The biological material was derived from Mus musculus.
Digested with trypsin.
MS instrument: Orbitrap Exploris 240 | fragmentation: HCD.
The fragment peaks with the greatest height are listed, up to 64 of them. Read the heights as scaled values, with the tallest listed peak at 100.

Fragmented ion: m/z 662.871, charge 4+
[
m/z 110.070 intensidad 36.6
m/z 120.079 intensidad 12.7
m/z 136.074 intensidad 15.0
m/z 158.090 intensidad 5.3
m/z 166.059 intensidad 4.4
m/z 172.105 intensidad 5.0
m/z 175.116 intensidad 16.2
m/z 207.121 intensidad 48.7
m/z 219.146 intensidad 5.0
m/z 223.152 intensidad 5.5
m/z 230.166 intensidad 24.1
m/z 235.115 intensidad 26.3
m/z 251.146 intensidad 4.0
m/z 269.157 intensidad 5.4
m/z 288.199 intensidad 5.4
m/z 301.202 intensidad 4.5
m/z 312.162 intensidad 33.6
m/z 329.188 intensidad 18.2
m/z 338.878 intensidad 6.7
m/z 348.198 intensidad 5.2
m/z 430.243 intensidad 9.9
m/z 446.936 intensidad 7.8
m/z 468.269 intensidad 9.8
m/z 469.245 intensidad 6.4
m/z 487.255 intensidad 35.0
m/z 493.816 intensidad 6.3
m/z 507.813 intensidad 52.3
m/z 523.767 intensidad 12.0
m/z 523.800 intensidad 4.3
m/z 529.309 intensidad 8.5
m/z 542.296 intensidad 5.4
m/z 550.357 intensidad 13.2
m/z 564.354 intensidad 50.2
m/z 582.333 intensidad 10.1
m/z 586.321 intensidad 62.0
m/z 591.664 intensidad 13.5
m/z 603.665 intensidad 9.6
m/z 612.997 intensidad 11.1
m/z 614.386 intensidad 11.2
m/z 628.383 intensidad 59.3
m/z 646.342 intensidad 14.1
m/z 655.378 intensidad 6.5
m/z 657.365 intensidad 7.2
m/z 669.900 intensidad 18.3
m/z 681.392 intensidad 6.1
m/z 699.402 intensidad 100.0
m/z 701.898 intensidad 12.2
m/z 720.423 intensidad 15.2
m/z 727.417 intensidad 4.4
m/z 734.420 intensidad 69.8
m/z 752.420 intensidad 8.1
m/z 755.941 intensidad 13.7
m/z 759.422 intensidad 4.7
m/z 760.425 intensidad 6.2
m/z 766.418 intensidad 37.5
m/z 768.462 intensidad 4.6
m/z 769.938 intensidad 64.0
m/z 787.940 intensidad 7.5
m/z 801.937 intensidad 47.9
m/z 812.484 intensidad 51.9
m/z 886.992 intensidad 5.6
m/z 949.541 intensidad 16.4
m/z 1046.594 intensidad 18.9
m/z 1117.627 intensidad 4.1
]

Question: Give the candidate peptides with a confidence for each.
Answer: (tmt)-AEVQK(tmt)LQM(ox)EAPHIIVGTPGR
Conf.: secure, 99%

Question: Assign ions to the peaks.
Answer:
y1 +R 175.116
y3 +PG 329.188
y5 +GT 487.255
y6 +V 586.321
y7 +I 699.402
y8 +I 812.484
y9 +H 949.541
y10 +P 1046.594
y10++ 523.800
y11 +A 1117.627
b1 +(tmt)-A 301.202
b2 +E 430.243
b3 +V 529.309
b4 +Q 657.365
b5++ +K(tmt) 507.813
b6++ +L 564.354
b7++ +Q 628.383
b8++ +M(ox) 701.898
b9++ +E 766.418
b10++ +A 801.937
b12+++ +PH 612.997
y1-NH3 158.090
y3-NH3 312.162
y5-H2O 469.245
y7-H2O 681.392
int. PH-CO 207.121
int. HI-CO 223.152
int. PH 235.115
int. HI 251.146
int. PHI 348.198
imm H 110.070
tag ion 230.166

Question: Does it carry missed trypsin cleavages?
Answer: 1 altogether: after K5.

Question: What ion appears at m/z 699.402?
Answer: You are looking at y7 at m/z 699.402, which corresponds to the last 7 residues (IVGTPGR), charge 1+.

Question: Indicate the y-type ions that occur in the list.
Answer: y1, y3, y5, y6, y7, y8, y9, y10 and y11.

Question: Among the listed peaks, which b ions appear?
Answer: b1, b2, b3, b4, b5, b6, b7, b8, b9, b10 and b12.